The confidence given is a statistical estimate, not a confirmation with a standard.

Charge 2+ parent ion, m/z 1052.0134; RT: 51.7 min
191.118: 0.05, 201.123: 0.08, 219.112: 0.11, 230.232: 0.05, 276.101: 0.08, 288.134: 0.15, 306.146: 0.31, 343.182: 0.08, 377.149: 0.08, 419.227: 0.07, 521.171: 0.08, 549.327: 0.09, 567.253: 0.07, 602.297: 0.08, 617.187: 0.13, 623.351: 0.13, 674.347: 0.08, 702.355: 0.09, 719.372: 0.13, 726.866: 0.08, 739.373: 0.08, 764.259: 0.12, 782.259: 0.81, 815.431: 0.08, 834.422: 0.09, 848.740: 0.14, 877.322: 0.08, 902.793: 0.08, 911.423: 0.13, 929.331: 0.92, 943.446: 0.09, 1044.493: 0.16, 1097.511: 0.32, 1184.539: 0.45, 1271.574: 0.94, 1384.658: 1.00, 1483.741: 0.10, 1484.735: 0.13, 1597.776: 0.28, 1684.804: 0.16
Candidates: {"FASLSNVLSSWC(+57.02)QYEALK": "firm"}
PTMs: carbamidomethylation on C12
Calculated monoisotopic mass: 2102.0143 Da
Error: -1.0 ppm
Share of listed intensity explained: 59%
Backbone bonds with an ion: 11 of 17
Protein: Adenosine 3'-phospho 5'-phosphosulfate transporter 1 (SLC35B2, Q8TB61)
Organism: Homo sapiens
Order not fixed by the main ion series: F1-A2, C12-Q13, Y14-K18
Marked peaks:
a2: 191.118
internal-SL: 201.123
b2: 219.112
b3-H2O: 288.134
b3: 306.146
b4: 419.227
b6-H2O: 602.297
y5: 623.351
b7-NH3: 702.355
b7: 719.372
b8-NH3: 815.431
y7: 911.423
y8: 1097.511
y9: 1184.539
y10: 1271.574
y11: 1384.658
y12: 1483.741
y12 iso1: 1484.735
y13: 1597.776
y14: 1684.804

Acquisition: The sample was sourced from Homo sapiens. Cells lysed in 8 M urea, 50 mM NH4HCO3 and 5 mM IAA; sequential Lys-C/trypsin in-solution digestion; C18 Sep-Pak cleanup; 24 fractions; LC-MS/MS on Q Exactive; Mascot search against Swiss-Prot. Sample details: run type: fraction series; strain: Hep3B; material: cells; health: hepatocellular carcinoma; method: Q Exactive, data-dependent LC-MS/MS; fraction: fraction 20. Peptide fragmentation: HCD.